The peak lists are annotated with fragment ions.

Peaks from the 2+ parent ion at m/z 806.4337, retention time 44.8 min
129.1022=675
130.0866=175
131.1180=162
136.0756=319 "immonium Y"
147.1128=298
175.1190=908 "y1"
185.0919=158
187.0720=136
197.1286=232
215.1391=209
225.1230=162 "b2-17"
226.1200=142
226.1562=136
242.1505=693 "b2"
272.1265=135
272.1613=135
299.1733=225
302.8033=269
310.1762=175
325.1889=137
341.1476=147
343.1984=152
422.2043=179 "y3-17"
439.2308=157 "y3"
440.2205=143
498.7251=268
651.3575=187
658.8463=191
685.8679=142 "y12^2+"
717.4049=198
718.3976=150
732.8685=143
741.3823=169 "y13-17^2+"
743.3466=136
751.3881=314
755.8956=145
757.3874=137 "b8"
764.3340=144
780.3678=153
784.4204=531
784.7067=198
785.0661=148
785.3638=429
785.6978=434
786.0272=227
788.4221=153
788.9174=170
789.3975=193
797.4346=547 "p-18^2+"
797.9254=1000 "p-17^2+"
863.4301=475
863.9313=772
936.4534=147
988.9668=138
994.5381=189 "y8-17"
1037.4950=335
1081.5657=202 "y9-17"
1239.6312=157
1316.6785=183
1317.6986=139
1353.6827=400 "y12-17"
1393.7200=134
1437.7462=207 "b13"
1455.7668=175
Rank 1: IQNGTSGVRFIYTR (probable)
PTMs: none | Elemental formula: C71H114N22O21 | Monoisotopic mass: 1610.8529 Da | Error: -0.0 ppm | Share of listed intensity explained: 33% | Bond coverage: 4 of 13 | Protein: Heterogeneous nuclear ribonucleoprotein H2 (Hnrnph2, P70333) | Residues: 36-49 | Organism: Mus musculus | Observed mass: 1610.853 Da

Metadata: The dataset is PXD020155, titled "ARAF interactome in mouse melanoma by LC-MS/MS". The sample was sourced from Mus musculus. Recorded for this sample: strain: NRAS-mutated mouse melanoma cells; material: cultured melanoma cells; medium: HAM F-12 with 10% fetal bovine serum; extract: anti-ARAF immunoprecipitation, on-bead tryptic digest. Proteins were cut into peptides with trypsin. Instrument = Q Exactive HF-X; fragmentation = HCD.